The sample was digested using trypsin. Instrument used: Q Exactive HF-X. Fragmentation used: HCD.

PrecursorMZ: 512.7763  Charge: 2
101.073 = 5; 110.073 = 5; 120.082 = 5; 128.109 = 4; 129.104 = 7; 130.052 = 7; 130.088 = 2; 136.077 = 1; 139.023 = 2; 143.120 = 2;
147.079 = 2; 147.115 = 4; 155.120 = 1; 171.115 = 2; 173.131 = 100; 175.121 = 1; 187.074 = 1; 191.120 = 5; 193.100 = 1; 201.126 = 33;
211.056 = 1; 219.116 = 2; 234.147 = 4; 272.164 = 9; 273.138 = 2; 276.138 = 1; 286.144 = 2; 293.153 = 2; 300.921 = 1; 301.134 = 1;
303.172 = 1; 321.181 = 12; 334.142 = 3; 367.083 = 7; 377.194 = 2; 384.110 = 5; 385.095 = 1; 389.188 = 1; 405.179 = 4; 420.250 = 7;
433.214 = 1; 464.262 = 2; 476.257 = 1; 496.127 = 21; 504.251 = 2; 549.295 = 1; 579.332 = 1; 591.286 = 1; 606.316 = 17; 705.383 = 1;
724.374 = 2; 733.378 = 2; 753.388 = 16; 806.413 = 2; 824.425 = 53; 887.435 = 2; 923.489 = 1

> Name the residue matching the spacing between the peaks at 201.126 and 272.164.
Observed difference: 71.038. Matching residue: alanine (A). Residue mass: 71.037.

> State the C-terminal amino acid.
Lysine (K).

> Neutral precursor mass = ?
The calculation (m/z − 1.00728) × 2 returns 1023.538 Da.

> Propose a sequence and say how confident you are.
TVAFGEVSSK
Assignment confidence: near certain, 99%
Other possibilities: none in contention

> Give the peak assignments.
* 147.12 = y1 +K
* 234.15 = y2 +S
* 321.18 = y3 +S
* 420.25 = y4 +V
* 549.30 = y5 +E
* 606.32 = y6 +G
* 753.39 = y7 +F
* 377.19 = y7²⁺
* 824.43 = y8 +A
* 923.49 = y9 +V
* 201.13 = b2 +TV
* 272.16 = b3 +A
* 476.26 = b5 +FG
* 129.10 = y1-H2O
* 130.09 = y1-NH3
* 303.17 = y3-H2O
* 806.41 = y8-H2O
* 173.13 = a2
* 143.12 = int. VA-CO
* 171.12 = int. VA
* 187.07 = int. GE
* 191.12 = int. AF-CO
* 219.12 = int. AF
* 276.14 = int. AFG
* 286.14 = int. GEV
* 334.14 = int. FGE
* 405.18 = int. AFGE
* 433.21 = int. FGEV
* 120.08 = Imm-F